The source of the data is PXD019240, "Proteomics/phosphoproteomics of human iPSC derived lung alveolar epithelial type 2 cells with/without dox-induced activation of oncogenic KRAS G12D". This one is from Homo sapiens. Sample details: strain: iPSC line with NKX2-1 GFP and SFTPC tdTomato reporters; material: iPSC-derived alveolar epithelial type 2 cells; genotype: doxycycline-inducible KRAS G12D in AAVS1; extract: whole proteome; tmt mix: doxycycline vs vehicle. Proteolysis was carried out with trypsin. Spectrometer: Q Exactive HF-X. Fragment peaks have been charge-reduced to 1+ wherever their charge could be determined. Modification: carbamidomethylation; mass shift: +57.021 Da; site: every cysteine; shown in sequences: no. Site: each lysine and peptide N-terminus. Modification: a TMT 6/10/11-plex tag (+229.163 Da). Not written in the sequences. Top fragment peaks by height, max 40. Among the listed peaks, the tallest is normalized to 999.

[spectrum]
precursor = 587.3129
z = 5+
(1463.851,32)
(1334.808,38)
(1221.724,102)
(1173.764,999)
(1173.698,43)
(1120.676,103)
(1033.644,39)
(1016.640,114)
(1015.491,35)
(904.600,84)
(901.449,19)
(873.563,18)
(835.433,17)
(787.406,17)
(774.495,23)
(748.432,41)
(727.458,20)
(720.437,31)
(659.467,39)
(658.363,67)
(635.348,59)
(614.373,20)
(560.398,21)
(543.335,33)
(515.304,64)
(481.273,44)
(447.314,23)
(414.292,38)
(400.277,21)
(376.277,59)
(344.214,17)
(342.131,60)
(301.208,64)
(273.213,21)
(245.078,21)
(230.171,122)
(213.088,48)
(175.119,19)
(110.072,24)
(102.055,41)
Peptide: AIEDEGGNPDEIEITSEGNKK (99%)
Modifications: only the fixed ones | Chemical formula: C116[13C]12H209N28[15N]3O46 | Calculated monoisotopic mass: 2931.5282 Da | Precursor mass error: -0.0 ppm | Bonds covered: 14 of 20 | Organism: Homo sapiens | Residues the ladder does not order: P9-I12, G18-K20
Ions assigned:
376.277: y1
904.600: y4
1033.644: y5
1120.676: y6
1221.724: y7
1334.808: y8
1463.851: y9
301.208: b1
414.292: b2
543.335: b3
658.363: b4
787.406: b5
901.449: b7
1015.491: b8
273.213: a1
342.131: internal PDE
102.055: immonium E
230.171: intact tag